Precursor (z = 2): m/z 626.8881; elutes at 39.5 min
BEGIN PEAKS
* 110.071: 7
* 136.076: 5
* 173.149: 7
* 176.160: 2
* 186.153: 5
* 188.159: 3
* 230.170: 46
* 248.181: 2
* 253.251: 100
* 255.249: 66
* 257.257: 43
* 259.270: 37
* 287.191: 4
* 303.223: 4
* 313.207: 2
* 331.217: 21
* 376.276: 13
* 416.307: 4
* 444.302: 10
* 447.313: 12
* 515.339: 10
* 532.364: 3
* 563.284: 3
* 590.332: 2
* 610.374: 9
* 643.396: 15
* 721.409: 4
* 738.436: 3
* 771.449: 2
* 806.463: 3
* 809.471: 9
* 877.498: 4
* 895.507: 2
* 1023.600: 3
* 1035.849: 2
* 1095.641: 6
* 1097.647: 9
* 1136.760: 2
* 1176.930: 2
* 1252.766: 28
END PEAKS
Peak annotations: 376.276: y(1), 447.313: y(2), 610.374: y(3), 738.436: y(4), 809.471: y(5), 331.217: b(1), 444.302: b(2), 515.339: b(3), 643.396: b(4), 806.463: b(5), 877.498: b(6), 721.409: y(4)-NH3, 303.223: a(1), 416.307: a(2), 1252.766: parent, 136.076: imm(Y), 230.170: cleaved tag
Proposed sequence: [TMT6plex]-TIAQYAK[TMT6plex]
Confidence in the match: 0.99
Formula: C52[13C]8H99N11[15N]2O15
Matched intensity: 39%
Backbone bonds with an ion: 6 of 6
Protein: Alpha-1,4 glucan phosphorylase (KIW84_054599, A0A9D4WW19)
Location: 825-831
Protein's organism: Pisum sativum

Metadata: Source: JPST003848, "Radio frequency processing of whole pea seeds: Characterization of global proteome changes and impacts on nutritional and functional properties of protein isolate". The sample was taken from Lathyrus oleraceus subsp. oleraceus. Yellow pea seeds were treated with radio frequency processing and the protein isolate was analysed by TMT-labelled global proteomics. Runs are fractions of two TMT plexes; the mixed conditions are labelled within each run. Digestion enzyme: trypsin. The data come from Q Exactive.